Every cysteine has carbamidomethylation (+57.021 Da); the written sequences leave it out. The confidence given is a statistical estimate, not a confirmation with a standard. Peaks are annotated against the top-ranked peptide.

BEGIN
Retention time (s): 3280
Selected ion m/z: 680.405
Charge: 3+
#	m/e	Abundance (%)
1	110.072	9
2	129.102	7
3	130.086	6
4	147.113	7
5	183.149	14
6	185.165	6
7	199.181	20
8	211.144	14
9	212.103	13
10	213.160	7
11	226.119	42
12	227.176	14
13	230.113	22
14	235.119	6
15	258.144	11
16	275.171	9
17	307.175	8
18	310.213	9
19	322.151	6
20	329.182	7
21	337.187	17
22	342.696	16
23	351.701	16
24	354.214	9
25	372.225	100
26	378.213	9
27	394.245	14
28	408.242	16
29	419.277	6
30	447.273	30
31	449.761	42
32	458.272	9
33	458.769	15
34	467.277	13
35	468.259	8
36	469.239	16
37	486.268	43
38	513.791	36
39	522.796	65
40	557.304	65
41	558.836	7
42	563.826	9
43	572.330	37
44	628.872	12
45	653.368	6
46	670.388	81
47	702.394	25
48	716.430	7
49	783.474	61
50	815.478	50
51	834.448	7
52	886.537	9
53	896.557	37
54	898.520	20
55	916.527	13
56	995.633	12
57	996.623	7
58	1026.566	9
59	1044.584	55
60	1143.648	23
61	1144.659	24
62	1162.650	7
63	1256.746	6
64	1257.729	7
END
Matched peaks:
| m/z | ion |
|---|---|
| 147.113 | y1 |
| 275.171 | y2 |
| 372.225 | y3 |
| 486.268 | y4 |
| 557.304 | y5 |
| 670.388 | y6 |
| 783.474 | y7 |
| 896.557 | y8 |
| 995.633 | y9 |
| 211.144 | b2 |
| 310.213 | b3 |
| 447.273 | b4 |
| 702.394 | b7 |
| 351.701 | b7++ |
| 815.478 | b8 |
| 408.242 | b8++ |
| 916.527 | b9 |
| 458.769 | b9++ |
| 1044.584 | b10 |
| 522.796 | b10++ |
| 1143.648 | b11 |
| 572.330 | b11++ |
| 1256.746 | b12 |
| 628.872 | b12++ |
| 129.102 | y1-H2O |
| 130.086 | y1-NH3 |
| 258.144 | y2-NH3 |
| 354.214 | y3-H2O |
| 468.259 | y4-H2O |
| 469.239 | y4-NH3 |
| 653.368 | y6-NH3 |
| 307.175 | b6-H2O++ |
| 342.696 | b7-H2O++ |
| 898.520 | b9-H2O |
| 449.761 | b9-H2O++ |
| 1026.566 | b10-H2O |
| 513.791 | b10-H2O++ |
| 183.149 | a2 |
| 419.277 | a4 |
| 185.165 | internal IV-CO |
| 199.181 | internal LL-CO |
| 212.103 | internal NP |
| 213.160 | internal IV |
| 226.119 | internal PQ |
| 227.176 | internal LL |
| 230.113 | internal TQ |
| 235.119 | internal HP |
| 322.151 | internal HPS |
| 329.182 | internal TQV |
| 110.072 | imm(H) |
| 1144.659 | b11 M+1 |
First choice: PIVHPSAITQVLLLANPQK
Chance of being right: 99%
Modifications: none | Chemical formula: C94H159N25O25 | Theoretical neutral mass: 2038.1939 Da | Matched intensity: 91% | Protein: ADP-ribosylation factor-binding protein GGA1 (GGA1, Q9UJY5) | Species: Homo sapiens | Order not shown by the fragments: P1-I2, P5-A7

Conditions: The sample derives from Homo sapiens. Fragmentation used: HCD.